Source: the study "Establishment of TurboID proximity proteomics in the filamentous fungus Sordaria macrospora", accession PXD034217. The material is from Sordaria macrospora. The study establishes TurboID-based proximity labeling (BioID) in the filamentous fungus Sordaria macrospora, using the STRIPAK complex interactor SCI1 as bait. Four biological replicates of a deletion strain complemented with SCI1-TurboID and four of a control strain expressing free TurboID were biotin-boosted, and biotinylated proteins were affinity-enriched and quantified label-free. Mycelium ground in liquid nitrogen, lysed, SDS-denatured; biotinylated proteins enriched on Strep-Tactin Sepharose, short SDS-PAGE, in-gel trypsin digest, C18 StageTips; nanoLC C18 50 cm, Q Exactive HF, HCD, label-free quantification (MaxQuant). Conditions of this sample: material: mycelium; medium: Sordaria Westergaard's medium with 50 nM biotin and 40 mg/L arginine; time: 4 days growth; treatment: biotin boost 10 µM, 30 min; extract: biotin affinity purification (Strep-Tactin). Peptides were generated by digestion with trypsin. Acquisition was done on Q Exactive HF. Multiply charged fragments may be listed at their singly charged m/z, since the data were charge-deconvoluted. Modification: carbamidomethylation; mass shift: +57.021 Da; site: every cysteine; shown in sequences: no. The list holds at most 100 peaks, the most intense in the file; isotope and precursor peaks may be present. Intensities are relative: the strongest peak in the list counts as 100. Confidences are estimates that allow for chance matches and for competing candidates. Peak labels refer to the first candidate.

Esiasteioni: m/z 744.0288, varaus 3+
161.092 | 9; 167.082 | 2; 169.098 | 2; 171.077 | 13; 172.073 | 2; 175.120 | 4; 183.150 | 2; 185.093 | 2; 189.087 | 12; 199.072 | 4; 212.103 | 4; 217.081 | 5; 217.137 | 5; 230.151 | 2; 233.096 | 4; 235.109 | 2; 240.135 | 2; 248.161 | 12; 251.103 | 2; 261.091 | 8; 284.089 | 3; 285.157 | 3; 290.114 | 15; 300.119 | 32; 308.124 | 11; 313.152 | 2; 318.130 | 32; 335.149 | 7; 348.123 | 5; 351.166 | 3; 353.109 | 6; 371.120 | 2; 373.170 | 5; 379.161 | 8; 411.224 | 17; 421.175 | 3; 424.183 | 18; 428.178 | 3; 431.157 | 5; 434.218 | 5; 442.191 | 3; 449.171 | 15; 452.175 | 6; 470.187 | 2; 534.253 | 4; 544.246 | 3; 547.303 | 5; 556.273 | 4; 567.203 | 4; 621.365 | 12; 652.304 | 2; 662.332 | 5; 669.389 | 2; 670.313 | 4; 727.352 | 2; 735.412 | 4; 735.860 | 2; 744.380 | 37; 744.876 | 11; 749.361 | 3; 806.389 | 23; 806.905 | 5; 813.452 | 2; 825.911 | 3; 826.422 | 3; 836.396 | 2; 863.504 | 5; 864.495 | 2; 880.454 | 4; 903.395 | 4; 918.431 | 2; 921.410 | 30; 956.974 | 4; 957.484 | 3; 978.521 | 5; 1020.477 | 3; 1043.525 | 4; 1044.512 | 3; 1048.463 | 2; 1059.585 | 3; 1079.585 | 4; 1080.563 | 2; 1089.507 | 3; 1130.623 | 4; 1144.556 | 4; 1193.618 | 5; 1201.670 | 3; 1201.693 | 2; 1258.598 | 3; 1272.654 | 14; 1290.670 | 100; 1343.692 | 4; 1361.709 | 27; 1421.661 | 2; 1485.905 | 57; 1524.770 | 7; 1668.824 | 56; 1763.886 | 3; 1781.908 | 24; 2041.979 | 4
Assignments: [(248.161, "y2"), (411.224, "y3"), (621.365, "y5"), (863.504, "y7"), (978.521, "y8"), (1193.618, "y10"), (1290.670, "y11"), (1361.709, "y12"), (1524.770, "y13"), (1668.824, "y15"), (1781.908, "y16"), (956.974, "y17++"), (2041.979, "y18"), (189.087, "b2"), (318.130, "b3"), (449.171, "b4"), (230.151, "y2-H2O"), (1272.654, "y11-H2O"), (1343.692, "y12-H2O"), (825.911, "y15-H2O++"), (1763.886, "y16-H2O"), (171.077, "b2-H2O"), (300.119, "b3-H2O"), (431.157, "b4-H2O"), (544.246, "b5-H2O"), (161.092, "a2"), (421.175, "a4"), (169.098, "int AP"), (199.072, "int SE-H2O"), (212.103, "int PN"), (217.081, "int SE"), (233.096, "int EM-CO"), (235.109, "int YA"), (251.103, "int SY"), (261.091, "int EM"), (290.114, "int GSY-H2O"), (308.124, "int GSY"), (313.152, "int PNT"), (348.123, "int SEM"), (379.161, "int GSYA"), (428.178, "int PNTD"), (556.273, "int PNTDK"), (670.313, "int PNTDKN"), (957.484, "y17++ M+1")]
Peptide candidates:
1. TSEMIGSYAPNTDKNPIYTK, 0.99
Chemical formula: C97H152N24O34S
Calculated mass: 2229.0623 Da
Matched intensity: 60%
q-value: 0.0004
Observed mass: 2229.065 Da
Stretches of unproven order: T1-S2, G6-S7, N11-T12, K14-N15, P16-I17, T19-K20